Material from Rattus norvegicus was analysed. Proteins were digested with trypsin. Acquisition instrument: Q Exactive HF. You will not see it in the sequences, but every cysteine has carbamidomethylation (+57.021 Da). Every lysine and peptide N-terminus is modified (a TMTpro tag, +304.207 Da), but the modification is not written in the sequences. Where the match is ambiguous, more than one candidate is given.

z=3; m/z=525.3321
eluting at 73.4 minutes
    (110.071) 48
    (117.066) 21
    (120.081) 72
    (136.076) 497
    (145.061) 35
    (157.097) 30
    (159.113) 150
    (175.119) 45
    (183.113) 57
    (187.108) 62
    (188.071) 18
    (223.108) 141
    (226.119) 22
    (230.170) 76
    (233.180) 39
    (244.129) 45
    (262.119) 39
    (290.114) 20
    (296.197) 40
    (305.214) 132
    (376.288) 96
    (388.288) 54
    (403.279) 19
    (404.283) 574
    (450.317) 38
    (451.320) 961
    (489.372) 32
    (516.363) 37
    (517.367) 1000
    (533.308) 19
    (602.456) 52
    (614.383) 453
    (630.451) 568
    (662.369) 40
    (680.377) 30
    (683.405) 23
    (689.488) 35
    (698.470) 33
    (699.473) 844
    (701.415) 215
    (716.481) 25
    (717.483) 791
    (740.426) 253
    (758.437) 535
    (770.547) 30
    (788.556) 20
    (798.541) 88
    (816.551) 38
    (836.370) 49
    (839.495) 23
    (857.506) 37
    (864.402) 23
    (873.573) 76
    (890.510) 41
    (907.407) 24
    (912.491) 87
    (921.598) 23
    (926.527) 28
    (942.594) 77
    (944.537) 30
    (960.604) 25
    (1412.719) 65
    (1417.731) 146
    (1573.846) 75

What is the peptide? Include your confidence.
VLISVGSYK - 0.99

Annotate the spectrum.
117.066 is int. GS-CO | 136.076 is imm(Y) | 145.061 is int. GS | 157.097 is int. VG | 159.113 is int. SV-CO | 187.108 is int. SV | 226.119 is int. SVG-H2O | 244.129 is int. SVG | 305.214 is intact tag | 376.288 is a1 | 404.283 is b1 | 451.320 is y1 | 489.372 is a2 | 517.367 is b2 | 602.456 is a3 | 614.383 is y2 | 630.451 is b3 | 683.405 is y3-H2O | 689.488 is a4 | 699.473 is b4-H2O | 701.415 is y3 | 717.483 is b4 | 740.426 is y4-H2O | 758.437 is y4 | 788.556 is a5 | 798.541 is b5-H2O | 816.551 is b5 | 839.495 is y5-H2O | 857.506 is y5 | 873.573 is b6 | 926.527 is y6-H2O | 942.594 is b7-H2O | 944.537 is y6 | 960.604 is b7

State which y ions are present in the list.
y1, y2, y3, y4, y5 and y6.